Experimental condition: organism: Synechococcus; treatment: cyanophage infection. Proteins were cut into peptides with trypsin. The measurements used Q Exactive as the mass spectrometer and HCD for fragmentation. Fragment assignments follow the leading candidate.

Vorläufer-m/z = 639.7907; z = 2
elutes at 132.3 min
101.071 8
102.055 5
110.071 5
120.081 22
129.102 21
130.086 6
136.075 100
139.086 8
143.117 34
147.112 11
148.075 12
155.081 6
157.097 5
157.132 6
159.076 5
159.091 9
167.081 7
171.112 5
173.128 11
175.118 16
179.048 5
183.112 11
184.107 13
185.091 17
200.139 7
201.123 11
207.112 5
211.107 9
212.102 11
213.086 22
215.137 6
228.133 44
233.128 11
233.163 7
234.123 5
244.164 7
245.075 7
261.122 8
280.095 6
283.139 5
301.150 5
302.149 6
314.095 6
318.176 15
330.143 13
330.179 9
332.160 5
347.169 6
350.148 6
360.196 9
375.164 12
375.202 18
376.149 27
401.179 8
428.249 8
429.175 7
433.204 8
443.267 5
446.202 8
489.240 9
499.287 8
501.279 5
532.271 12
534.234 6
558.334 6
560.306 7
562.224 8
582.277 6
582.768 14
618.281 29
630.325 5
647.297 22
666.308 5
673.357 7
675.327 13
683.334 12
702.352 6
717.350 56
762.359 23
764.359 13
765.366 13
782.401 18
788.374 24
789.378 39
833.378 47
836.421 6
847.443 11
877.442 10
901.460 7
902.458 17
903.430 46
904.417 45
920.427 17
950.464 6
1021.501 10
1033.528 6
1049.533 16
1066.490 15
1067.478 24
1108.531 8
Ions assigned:
* 129.102 = y1-18
* 130.086 = y1-17
* 136.075 = Imm-Y
* 147.112 = y1
* 159.091 = Imm-W
* 184.107 = a2
* 212.102 = b2
* 301.150 = y3-17
* 318.176 = y3
* 332.160 = internal PYA
* 347.169 = a3
* 375.164 = b3
* 401.179 = internal WDV
* 433.204 = y4
* 446.202 = b4
* 532.271 = y5
* 534.234 = y9(2+)
* 582.768 = y10(2+)
* 647.297 = y6
* 833.378 = y7
* 904.417 = y8
* 1067.478 = y9
Top hit: [Carbamidomethyl]-GPYAWDVDGNK (85%)
Modifications: carbamidomethylation on the N-terminus
Calculated mass: 1277.5677 Da
Bonds covered: 9 of 10
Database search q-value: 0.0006
Order taken from the database: G9-N10